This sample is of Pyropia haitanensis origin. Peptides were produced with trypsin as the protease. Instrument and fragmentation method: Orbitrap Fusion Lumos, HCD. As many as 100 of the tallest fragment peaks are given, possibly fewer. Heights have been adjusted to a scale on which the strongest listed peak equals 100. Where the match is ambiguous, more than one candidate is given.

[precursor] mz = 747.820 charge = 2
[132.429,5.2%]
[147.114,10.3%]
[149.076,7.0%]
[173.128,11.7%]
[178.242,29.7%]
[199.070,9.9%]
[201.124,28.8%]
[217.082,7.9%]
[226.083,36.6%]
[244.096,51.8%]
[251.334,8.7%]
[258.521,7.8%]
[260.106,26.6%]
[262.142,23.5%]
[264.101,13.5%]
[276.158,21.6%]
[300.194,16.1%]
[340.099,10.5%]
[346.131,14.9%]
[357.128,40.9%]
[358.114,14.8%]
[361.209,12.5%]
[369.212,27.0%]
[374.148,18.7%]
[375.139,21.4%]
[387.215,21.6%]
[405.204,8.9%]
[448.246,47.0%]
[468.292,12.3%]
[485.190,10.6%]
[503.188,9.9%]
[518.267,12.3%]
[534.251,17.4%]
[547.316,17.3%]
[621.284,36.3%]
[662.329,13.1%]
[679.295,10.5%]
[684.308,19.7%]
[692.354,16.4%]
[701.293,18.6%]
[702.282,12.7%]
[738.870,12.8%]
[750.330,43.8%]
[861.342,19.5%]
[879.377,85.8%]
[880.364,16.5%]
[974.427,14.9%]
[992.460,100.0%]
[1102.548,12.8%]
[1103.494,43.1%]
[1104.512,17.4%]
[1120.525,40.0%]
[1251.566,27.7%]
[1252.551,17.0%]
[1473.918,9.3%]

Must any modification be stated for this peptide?
No, none.

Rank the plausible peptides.
ENMQLEESEEEK
Probability: 0.99

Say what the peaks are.
- y1, 147.11
- y2, 276.16
- y3, 405.20
- y4, 534.25
- y5, 621.28
- y6, 750.33
- y7, 879.38
- y8, 992.46
- y9, 1120.53
- y10, 1251.57
- b2, 244.10
- b3, 375.14
- b4, 503.19
- y7-H2O, 861.34
- y8-H2O, 974.43
- y9-NH3, 1103.49
- b2-H2O, 226.08
- b3-H2O, 357.13
- b3-NH3, 358.11
- b4-H2O, 485.19
- int(EES), 346.13

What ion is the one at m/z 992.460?
That's y8 at m/z 992.460, in other words the last 8 residues (LEESEEEK), charge 1+.

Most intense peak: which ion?
At m/z 992.460: y8, corresponding to the last 8 residues (LEESEEEK), charge 1+.